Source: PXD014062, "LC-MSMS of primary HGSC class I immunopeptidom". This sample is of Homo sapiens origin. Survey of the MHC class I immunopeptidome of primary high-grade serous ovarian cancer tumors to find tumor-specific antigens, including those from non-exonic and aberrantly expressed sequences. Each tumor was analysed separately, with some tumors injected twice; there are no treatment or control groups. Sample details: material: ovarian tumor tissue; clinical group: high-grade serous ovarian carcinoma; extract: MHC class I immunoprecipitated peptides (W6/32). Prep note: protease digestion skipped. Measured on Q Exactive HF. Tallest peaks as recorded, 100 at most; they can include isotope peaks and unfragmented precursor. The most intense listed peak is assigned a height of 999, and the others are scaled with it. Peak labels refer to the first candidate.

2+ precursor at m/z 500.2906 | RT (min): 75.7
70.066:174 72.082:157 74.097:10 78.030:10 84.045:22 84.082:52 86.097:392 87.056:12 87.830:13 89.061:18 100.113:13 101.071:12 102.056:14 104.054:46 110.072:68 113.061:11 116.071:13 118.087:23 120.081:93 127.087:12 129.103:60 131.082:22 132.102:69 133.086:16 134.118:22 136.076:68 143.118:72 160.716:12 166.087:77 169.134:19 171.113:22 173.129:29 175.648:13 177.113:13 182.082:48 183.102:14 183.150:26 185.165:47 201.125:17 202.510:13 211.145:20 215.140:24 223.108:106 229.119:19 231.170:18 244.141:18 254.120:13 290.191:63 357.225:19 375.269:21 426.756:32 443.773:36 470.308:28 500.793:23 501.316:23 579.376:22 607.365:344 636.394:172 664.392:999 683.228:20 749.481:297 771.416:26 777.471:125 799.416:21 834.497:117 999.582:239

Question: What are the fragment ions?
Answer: 166.087 y1 +F, 223.108 y2 +G, 244.141 b2 +SR, 357.225 b3 +I, 470.308 b4 +L, 607.365 b5 +H, 664.392 b6 +G, 777.471 b7 +L, 834.497 b8 +G, 579.376 a5, 636.394 a6, 749.481 a7, 143.118 internal GL-CO, 171.113 internal GL, 86.097 L/I immonium, 110.072 H immonium, 120.081 F immonium

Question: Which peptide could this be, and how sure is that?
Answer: SRILHGLGF
Probability: 99%

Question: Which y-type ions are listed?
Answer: y1 and y2.

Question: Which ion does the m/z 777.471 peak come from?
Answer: Ion b7 is the peak at m/z 777.471: the first 7 residues (SRILHGL), charge 1+.

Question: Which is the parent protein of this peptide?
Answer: ATP-binding cassette sub-family F member 2 (ABCF2, Q9UG63), residues 209 to 217.

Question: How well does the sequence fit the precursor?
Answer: Compared with the calculated m/z (500.2904), the error amounts to +0.5 ppm.